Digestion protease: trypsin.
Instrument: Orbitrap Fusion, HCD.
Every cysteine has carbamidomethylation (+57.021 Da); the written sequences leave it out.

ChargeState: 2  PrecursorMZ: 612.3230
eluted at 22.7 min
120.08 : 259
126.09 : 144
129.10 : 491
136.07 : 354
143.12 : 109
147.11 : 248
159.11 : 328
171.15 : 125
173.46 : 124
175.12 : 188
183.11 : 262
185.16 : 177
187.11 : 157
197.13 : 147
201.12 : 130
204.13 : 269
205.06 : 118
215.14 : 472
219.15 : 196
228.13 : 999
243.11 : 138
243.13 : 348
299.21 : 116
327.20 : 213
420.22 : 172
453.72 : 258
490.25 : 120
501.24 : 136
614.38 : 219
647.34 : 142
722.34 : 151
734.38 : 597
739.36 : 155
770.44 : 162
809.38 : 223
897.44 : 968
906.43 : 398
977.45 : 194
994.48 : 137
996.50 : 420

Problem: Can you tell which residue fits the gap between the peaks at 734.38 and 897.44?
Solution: It works out to 163.06, which fits tyrosine (Y) (residue mass 163.06).

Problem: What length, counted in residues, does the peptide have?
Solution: Residues: 12.

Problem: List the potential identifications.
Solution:
  GAVVYSNLSSAR (99%)

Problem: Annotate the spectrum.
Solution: y1 (175.12), y4 (420.22), y6 (647.34), y7 (734.38), y8 (897.44), y9 (996.50), b3 (228.13), b4 (327.20), y9-NH3++ (490.25), a4 (299.21), Y immonium (136.07)

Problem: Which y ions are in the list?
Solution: y1, y4, y6, y7, y8 and y9.

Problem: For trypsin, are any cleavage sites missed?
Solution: The peptide contains none.

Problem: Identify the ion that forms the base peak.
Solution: That peak, m/z 228.13, is b3: the first 3 residues (GAV), charge 1+.